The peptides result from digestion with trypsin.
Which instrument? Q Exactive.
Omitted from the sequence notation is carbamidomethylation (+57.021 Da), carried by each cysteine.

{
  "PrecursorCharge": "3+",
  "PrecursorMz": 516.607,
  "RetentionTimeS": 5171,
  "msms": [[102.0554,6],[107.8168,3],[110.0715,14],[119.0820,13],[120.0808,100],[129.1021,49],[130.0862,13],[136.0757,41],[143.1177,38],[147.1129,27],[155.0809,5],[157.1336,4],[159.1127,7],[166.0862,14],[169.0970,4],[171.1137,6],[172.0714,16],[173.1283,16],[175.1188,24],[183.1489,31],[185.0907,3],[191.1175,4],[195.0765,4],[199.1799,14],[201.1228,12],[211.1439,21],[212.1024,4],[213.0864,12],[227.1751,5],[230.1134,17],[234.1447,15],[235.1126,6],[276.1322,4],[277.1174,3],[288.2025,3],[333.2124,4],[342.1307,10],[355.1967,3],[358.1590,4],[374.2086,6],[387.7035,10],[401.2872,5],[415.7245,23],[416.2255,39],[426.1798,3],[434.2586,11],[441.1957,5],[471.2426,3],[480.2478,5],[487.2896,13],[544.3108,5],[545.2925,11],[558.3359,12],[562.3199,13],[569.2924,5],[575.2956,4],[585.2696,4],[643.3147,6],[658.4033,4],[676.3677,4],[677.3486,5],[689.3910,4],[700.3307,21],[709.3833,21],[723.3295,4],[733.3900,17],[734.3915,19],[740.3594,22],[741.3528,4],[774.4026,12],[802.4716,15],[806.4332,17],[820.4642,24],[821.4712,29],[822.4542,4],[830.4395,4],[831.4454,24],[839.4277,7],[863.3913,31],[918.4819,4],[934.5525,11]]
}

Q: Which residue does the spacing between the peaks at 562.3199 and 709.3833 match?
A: For a gap of 147.0634, the match is phenylalanine (F), with residue mass 147.0684.

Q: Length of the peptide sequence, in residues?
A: 14 amino acid residues.

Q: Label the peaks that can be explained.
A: immonium E (102.0554), immonium F (120.0808), y1-H2O+ (129.1021), y1-NH3+ (130.0862), y1+ (147.1129), b2+ (172.0714), b4-H2O++ (191.1175), y2+ (234.1447), y3+ (333.2124), int PED (342.1307), y6++ (355.1967), y4+ (434.2586), int PEDV (441.1957), y5-H2O+ (544.3108), y5-NH3+ (545.2925), y5+ (562.3199), y10++ (575.2956), y6+ (709.3833), b7-NH3+ (723.3295), b7+ (740.3594), precursor++ (774.4026), b8+ (839.4277)

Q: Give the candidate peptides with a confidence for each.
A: GNVKPEDVFQTVSK
How sure: very strong, 99%

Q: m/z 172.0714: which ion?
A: The peak at m/z 172.0714 is b2+: the first 2 residues (GN), charge 1+.